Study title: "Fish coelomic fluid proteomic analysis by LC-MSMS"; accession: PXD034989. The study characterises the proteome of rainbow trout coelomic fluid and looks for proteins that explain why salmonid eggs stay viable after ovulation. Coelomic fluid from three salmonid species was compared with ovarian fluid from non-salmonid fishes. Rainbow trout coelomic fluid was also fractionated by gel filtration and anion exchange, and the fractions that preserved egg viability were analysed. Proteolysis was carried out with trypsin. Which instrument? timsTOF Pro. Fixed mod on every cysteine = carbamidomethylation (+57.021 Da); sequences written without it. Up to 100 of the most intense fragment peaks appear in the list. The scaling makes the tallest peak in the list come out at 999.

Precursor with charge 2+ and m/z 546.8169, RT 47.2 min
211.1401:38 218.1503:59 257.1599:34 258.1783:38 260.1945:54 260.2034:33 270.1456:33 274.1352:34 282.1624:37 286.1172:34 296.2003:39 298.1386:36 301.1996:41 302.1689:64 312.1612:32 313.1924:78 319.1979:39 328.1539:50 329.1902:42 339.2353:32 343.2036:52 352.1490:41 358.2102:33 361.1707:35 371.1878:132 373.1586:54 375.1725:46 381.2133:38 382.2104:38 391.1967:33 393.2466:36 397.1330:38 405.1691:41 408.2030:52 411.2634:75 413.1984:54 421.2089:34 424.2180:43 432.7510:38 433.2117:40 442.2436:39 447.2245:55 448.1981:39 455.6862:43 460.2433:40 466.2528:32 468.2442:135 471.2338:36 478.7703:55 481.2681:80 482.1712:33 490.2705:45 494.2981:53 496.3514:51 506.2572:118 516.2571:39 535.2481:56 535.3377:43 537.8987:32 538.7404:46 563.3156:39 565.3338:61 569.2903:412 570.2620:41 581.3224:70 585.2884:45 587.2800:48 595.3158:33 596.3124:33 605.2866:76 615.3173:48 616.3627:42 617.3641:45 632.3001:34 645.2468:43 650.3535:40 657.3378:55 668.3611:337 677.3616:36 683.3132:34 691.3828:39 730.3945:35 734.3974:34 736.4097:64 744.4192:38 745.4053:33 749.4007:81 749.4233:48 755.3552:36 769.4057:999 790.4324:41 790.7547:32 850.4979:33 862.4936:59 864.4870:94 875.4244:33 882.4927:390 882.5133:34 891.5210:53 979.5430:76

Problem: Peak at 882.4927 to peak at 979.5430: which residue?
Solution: Observed 97.0503, residue mass 97.0528, matched to proline (P).

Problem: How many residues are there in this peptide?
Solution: 10 residues.

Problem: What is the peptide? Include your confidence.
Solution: LPITVTSYAK, probability 99%

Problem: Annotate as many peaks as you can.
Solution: 218.1503 -> y2 | 381.2133 -> y3 | 468.2442 -> y4 | 569.2903 -> y5 | 668.3611 -> y6 | 769.4057 -> y7 | 882.4927 -> y8 | 979.5430 -> y9 | 490.2705 -> y9++ | 211.1401 -> b2 | 650.3535 -> y6-H2O | 864.4870 -> y8-H2O | 481.2681 -> y9-H2O++ | 302.1689 -> TVT internal | 352.1490 -> TSY internal